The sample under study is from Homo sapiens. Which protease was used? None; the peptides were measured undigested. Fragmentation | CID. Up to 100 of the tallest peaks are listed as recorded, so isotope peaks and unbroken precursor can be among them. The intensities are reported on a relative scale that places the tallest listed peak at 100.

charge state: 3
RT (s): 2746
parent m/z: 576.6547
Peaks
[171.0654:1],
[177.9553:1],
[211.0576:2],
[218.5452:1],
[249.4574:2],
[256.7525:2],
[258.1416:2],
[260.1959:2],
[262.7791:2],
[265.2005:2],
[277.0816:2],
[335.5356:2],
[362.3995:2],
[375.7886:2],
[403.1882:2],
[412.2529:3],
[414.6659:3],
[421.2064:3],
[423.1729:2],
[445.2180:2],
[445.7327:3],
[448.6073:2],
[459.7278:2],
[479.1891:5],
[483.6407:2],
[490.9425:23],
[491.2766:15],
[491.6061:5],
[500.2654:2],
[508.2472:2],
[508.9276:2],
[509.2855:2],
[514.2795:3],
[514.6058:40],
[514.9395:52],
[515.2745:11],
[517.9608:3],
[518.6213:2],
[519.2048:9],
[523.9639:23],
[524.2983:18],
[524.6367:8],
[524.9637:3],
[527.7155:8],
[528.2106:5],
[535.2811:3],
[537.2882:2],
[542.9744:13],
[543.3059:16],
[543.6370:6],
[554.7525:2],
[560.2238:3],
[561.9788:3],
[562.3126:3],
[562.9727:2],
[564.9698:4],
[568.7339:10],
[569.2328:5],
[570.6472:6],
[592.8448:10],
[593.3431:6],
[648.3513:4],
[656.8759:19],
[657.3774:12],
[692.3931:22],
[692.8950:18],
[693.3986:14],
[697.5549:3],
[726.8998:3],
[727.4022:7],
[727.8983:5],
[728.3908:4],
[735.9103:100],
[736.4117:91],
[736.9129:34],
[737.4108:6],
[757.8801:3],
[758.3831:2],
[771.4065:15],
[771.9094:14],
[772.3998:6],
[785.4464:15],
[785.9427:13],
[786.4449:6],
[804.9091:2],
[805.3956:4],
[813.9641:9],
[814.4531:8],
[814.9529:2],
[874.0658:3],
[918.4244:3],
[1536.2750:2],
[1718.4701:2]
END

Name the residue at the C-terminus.
Glycine, symbol G.

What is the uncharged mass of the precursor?
Subtract 1.00728 from the m/z and multiply the result by 3: 1726.942 Da.

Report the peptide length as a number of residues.
It has 16 residues.

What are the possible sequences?
#1 TGVSAQVQKQRARELG - 0.99

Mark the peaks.
735.91	y13^2
736.41	y13^2 13C
736.91	y13^2 13C2
490.94	y13^3
523.96	y14^3
692.39	y12^2
656.88	y11^2
524.30	y14^3 13C
692.90	y12^2 13C
543.31	y9^2
771.41	b8
785.45	y14^2
491.28	y13^3 13C
693.40	y12^2 13C2
785.94	y14^2 13C
542.97	y15^3
657.38	y11^2 13C
592.84	y10^2
813.96	y15^2
524.64	y14^3 13C2
727.40	y13-NH3^2
786.44	y14^2 13C2
737.41	y13^2 13C3
593.34	y10^2 13C
570.65	prec-H2O^3
491.61	y13^3 13C2
727.90	y13-NH3^2 13C
648.35	y11-NH3^2
514.28	b10^2
726.90	y13-H2O^2
258.14	b3